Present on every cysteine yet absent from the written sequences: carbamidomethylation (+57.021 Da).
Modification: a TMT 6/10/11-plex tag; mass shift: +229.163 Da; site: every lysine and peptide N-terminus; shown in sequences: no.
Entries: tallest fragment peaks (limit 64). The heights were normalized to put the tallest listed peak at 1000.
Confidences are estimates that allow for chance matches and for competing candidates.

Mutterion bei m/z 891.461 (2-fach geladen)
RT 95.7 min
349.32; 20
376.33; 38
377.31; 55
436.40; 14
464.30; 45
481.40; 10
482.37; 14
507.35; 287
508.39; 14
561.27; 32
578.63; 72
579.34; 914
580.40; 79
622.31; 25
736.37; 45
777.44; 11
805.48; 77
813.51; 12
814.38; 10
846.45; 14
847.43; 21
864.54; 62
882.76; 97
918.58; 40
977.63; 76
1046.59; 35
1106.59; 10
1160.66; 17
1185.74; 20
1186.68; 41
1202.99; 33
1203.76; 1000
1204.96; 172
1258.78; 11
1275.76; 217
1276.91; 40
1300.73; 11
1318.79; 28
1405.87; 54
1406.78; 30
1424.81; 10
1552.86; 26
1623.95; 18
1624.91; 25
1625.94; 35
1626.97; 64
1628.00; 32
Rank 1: FSDPEIQNDMK, probability 99%
PTMs: only the fixed ones
Elemental formula: C72[13C]8H126N16[15N]2O25S
Bond coverage: 9 of 10
Observed mass: 1780.907 Da
Peak annotations: y1 +K 376.33; y2 +M 507.35; y3 +D 622.31; y4 +N 736.37; y5 +Q 864.54; y6 +I 977.63; y8 +PE 1203.76; y9 +D 1318.79; y10 +S 1405.87; b1 +F 377.31; b2 +S 464.30; b3 +D 579.34; b5 +PE 805.48; b6 +I 918.58; b7 +Q 1046.59; b8 +N 1160.66; b9 +D 1275.76; y5-NH3 847.43; y8-H2O 1185.74; y8-NH3 1186.68; y9-H2O 1300.73; b3-H2O 561.27; a1 349.32; a2 436.40; precursor-H2O++ 882.76; y2 iso1 508.39; b3 iso1 580.40; b9 iso1 1276.91

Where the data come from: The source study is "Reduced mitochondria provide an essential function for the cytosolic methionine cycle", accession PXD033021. Sample organism: Paratrimastix pyriformis. The sample: material: cells; tmt channels: differential centrifugation subcellular fractions (LOPIT). Digestion: trypsin. Recorded with CID fragmentation (instrument: Orbitrap Fusion). MS2 resolution: low (0.5 m/z tolerance).